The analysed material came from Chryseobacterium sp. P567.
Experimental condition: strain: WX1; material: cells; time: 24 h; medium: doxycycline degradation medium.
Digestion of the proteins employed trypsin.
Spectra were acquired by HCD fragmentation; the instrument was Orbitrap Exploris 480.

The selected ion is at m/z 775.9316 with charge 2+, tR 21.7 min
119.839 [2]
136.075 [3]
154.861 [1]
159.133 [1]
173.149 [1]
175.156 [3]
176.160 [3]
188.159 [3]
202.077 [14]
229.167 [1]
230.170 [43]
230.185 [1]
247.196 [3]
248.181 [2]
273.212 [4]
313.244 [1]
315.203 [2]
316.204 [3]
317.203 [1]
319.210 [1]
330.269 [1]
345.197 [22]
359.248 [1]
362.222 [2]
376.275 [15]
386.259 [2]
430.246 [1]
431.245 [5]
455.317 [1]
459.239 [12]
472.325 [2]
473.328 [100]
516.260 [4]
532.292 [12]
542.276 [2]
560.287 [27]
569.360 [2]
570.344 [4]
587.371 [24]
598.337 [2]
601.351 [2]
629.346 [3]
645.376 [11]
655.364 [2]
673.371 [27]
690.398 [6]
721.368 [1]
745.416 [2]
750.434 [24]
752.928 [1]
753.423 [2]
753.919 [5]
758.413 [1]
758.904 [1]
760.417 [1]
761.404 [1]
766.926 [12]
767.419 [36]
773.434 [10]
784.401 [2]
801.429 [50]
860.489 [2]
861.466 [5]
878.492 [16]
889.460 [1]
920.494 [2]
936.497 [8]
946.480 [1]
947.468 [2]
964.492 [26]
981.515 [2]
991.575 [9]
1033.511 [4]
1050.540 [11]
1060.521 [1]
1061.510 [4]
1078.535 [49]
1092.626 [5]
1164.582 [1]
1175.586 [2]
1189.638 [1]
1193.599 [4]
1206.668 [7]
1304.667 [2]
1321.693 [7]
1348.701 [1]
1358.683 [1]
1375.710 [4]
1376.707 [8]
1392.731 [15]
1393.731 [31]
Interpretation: [+229.1629]-DNTLQYNPK[+229.1629]
Certainty: 0.99
Mods: a TMT 6/10/11-plex tag on the N-terminus and a TMT 6/10/11-plex tag on K9 | Molecular formula: C63[13C]8H113N15[15N]2O21 | Monoisotopic mass: 1549.8506 Da | Mass error: -1.3 ppm | Intensity explained: 78% | Bonds covered: 8 of 8 | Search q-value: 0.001 | Source protein: M13 family peptidase (EU348_16580, A0A411DQR6) | Position in protein: 248-256
Ion assignments: 473.328 is y2, 801.429 is b5, 1078.535 is b7, 230.170 is intact tag, 767.419 is parent-NH3 2+, 673.371 is b4, 560.287 is b3, 964.492 is b6, 750.434 is y4, 587.371 is y3, 345.197 is b1, 878.492 is y5, 376.275 is y1, 766.926 is parent-H2O 2+, 532.292 is a3, 459.239 is b2, 645.376 is a4, 1050.540 is a7, 773.434 is a5, 991.575 is y6, 936.497 is a6, 1206.668 is y8, 861.466 is y5-NH3, 1092.626 is y7, 431.245 is a2, 1061.510 is b7-NH3, 570.344 is y3-NH3, 136.075 is imm Y, 655.364 is b4-H2O, 569.360 is y3-H2O, 784.401 is b5-NH3, 542.276 is b3-H2O, 947.468 is b6-NH3, 1175.586 is b8, 455.317 is y2-H2O, 1060.521 is b7-H2O, 317.203 is a1, 1189.638 is y8-NH3, 946.480 is b6-H2O, 359.248 is y1-NH3